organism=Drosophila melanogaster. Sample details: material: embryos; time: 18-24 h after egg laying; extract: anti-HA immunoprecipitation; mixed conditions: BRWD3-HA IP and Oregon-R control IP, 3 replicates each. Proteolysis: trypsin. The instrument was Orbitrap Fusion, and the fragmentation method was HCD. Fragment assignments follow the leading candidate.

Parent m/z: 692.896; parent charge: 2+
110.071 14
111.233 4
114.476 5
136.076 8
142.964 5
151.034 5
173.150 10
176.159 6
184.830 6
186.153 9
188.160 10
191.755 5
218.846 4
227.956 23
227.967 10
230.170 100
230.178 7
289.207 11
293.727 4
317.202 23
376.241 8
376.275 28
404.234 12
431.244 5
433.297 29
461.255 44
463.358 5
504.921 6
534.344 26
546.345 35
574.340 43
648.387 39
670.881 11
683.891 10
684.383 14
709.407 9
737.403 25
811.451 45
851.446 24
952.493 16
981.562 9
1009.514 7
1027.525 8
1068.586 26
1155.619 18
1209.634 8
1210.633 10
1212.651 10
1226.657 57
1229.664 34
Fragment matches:
m/z 376.28: y1 +K[TMT6plex]
m/z 433.30: y2 +G
m/z 534.34: y3 +T
m/z 648.39: y4 +N
m/z 811.45: y5 +Y
m/z 981.56: y7 +GI
m/z 1068.59: y8 +S
m/z 317.20: b1 +[TMT6plex]-S
m/z 404.23: b2 +S
m/z 461.26: b3 +G
m/z 574.34: b4 +I
m/z 737.40: b5 +Y
m/z 851.45: b6 +N
m/z 952.49: b7 +T
m/z 1009.51: b8 +G
m/z 289.21: a1
m/z 376.24: a2
m/z 546.35: a4
m/z 709.41: a5
m/z 683.89: parent-H2O(2+)
m/z 684.38: parent-NH3(2+)
m/z 136.08: imm. Y
m/z 230.17: whole tag
Call: [TMT6plex]-SSGIYNTGK[TMT6plex] (0.99)
Chemical formula: C55[13C]8H103N13[15N]2O19; Share of listed intensity explained: 66%; Backbone bonds with an ion: 8 of 8; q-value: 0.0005; Taxon: Drosophila melanogaster; Observed mass: 1383.777 Da